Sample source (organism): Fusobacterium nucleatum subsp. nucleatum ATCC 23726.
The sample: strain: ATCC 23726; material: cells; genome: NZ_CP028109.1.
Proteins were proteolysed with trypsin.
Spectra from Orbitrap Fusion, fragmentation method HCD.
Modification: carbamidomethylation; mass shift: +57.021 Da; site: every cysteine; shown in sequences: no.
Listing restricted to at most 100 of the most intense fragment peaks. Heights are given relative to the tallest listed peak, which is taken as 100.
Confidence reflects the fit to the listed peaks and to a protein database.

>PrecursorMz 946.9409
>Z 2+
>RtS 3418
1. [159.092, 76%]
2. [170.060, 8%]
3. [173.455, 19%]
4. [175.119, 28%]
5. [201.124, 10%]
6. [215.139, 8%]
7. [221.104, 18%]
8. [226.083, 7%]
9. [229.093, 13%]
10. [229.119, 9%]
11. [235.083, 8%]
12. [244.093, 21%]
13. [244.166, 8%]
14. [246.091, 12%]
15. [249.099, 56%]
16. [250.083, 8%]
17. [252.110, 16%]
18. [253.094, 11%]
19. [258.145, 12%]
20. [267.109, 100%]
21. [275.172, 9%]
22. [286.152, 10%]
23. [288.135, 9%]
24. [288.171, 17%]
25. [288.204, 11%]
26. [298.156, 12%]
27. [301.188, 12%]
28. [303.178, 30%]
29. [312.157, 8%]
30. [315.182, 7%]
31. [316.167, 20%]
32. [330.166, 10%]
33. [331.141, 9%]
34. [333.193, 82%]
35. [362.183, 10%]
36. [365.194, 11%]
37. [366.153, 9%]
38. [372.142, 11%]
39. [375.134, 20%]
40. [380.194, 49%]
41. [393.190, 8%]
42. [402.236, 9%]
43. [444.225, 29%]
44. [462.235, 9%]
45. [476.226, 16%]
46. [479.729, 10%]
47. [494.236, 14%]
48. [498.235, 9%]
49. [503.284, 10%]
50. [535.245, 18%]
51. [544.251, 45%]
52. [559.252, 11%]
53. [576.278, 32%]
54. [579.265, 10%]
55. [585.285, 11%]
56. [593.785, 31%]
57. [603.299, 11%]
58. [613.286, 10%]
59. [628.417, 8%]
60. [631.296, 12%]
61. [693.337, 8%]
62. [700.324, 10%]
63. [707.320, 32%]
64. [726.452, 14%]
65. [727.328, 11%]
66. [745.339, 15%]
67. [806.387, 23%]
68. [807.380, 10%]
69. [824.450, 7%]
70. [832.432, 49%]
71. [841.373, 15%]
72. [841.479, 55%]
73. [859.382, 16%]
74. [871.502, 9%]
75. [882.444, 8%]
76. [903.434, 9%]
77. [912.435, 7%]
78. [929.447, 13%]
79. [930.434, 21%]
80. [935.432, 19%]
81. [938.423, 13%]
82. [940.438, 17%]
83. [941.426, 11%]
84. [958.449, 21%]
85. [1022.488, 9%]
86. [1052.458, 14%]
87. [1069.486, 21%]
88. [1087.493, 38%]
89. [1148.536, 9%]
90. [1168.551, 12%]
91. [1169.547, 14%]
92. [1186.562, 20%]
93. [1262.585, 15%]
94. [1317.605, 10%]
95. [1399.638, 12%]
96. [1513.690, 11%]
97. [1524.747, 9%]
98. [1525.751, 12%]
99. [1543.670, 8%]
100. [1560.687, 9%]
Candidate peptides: {"EHINHNNVEVMNEWK": "99%"}
Calculated monoisotopic mass: 1891.8635 Da; Error: +2.0 ppm; Intensity explained: 66%; Bond coverage: 12 of 14; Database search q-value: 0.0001; Taxon: Fusobacterium nucleatum; Measured neutral mass: 1891.867 Da
Interpreted peaks: y2 at 333.19, y3 at 462.24, y4 at 576.28, y5 at 707.32, y6 at 806.39, y7 at 935.43, y9 at 1148.54, y10 at 1262.59, y11 at 1399.64, y11++ at 700.32, y12 at 1513.69, b2 at 267.11, b3 at 380.19, b4 at 494.24, b5 at 631.30, b6 at 745.34, b7 at 859.38, b8 at 958.45, b8++ at 479.73, b9 at 1087.49, b9++ at 544.25, b10 at 1186.56, b10++ at 593.79, b11 at 1317.61, b13 at 1560.69, y2-H2O at 315.18, y2-NH3 at 316.17, y3-H2O at 444.23, y4-NH3 at 559.25, b2-H2O at 249.10, b3-H2O at 362.18, b4-H2O at 476.23, b5-H2O at 613.29, b6-H2O at 727.33, b7-H2O at 841.37, b8-H2O at 940.44, b8-NH3 at 941.43, b9-H2O at 1069.49, b9-H2O++ at 535.25, b10-H2O at 1168.55, b13-NH3 at 1543.67, a5 at 603.30, parent-NH3++ at 938.42, internal-VE-CO at 201.12, internal-NE-H2O at 226.08, internal-NN at 229.09, internal-VE at 229.12, internal-NE at 244.09, internal-MN at 246.09, internal-NH at 252.11, internal-HIN at 365.19, internal-NHN at 366.15, internal-MNE at 375.13, W immonium at 159.09, b10-H2O 13C at 1169.55